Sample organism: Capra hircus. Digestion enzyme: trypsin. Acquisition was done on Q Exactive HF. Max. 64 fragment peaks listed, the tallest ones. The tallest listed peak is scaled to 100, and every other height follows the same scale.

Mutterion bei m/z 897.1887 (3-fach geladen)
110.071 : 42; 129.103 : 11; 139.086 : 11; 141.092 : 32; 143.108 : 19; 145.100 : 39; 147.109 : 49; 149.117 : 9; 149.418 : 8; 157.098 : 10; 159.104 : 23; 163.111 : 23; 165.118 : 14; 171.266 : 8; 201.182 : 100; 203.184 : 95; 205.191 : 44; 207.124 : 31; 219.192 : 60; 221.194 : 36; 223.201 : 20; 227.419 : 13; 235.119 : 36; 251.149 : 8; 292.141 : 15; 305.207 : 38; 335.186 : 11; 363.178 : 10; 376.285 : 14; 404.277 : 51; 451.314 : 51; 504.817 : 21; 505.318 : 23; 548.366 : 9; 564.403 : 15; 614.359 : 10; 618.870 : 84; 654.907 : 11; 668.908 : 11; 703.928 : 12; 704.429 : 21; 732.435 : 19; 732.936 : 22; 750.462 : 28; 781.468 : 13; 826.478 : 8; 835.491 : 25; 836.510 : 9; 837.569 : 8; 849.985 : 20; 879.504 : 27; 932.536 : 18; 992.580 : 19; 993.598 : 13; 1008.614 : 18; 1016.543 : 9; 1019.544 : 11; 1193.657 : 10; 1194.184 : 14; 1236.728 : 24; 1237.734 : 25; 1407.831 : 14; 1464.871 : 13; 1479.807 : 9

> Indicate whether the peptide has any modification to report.
Affirmative: an iTRAQ 8-plex tag on the N-terminus, an iTRAQ 8-plex tag on K2 and an iTRAQ 8-plex tag on K17.

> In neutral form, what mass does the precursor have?
By the relation M = (m/z − 1.00728) × 3, M is 2688.544 Da.

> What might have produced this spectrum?
[iTRAQ8plex]-VK[iTRAQ8plex]GDLDVAGPHLEGELK[iTRAQ8plex] (confidence 99%)

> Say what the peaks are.
451.314 y1; 564.403 y2; 750.462 y4; 879.504 y5; 992.580 y6; 404.277 b1; 1008.614 b4; 504.817 b4 2+; 1236.728 b6; 618.870 b6 2+; 703.928 b8 2+; 732.435 b9 2+; 376.285 a1; 292.141 int GPH; 363.178 int AGPH; 110.071 immonium H; 505.318 b4 2+ 13C; 704.429 b8 2+ 13C; 732.936 b9 2+ 13C; 1237.734 b6 13C

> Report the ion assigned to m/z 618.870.
You are looking at b6 2+ at m/z 618.870, which corresponds to the first 6 residues (VKGDLD), charge 2+.

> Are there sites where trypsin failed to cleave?
1 missed, following K2.